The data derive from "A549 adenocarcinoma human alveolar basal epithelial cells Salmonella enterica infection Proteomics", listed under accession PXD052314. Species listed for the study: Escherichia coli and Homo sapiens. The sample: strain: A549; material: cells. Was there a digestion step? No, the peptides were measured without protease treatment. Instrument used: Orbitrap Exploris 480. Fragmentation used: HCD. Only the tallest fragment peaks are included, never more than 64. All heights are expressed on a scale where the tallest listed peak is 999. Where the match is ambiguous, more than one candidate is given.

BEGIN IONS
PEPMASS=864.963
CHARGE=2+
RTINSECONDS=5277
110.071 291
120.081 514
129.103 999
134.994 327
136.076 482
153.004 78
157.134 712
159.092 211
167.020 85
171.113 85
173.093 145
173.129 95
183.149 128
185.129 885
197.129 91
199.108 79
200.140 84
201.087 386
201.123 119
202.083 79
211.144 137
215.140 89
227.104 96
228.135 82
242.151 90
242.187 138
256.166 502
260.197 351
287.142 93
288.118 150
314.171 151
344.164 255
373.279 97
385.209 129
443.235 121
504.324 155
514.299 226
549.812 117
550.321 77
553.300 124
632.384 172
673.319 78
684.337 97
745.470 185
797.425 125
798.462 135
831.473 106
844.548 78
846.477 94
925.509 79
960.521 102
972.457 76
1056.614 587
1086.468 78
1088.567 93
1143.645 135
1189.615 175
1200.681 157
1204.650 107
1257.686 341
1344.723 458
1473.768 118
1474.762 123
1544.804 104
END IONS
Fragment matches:
260.197	y2
373.279	y3
504.324	y4
632.384	y5
745.470	y6
844.548	y7
1056.614	y9
1143.645	y10
1200.681	y11
1257.686	y12
1344.723	y13
1473.768	y14
1544.804	y15
185.129	b2
256.166	b3
385.209	b4
673.319	b8
242.187	y2-H2O
157.134	a2
173.093	int. AE-CO
201.087	int. AE
202.083	int. SGG
242.151	int. LQ
288.118	int. AES
314.171	int. LAE
553.300	int. PDVLQ
684.337	int. PDVLQM
1474.762	y14 iso1
Possible identities: {"ALAESGGSPDVLQMLKI": 0.99}
Chemical formula: C75H129N19O25S
Theoretical neutral mass: 1727.9128 Da
Bond coverage: 13 of 16
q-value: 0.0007
Protein: Tumor necrosis factor receptor type 1-associated DEATH domain protein (TRADD, Q15628)
Location: 48-64
Precursor neutral mass: 1727.911 Da
Order not shown by the fragments: A1-L2, P9-D10, K16-I17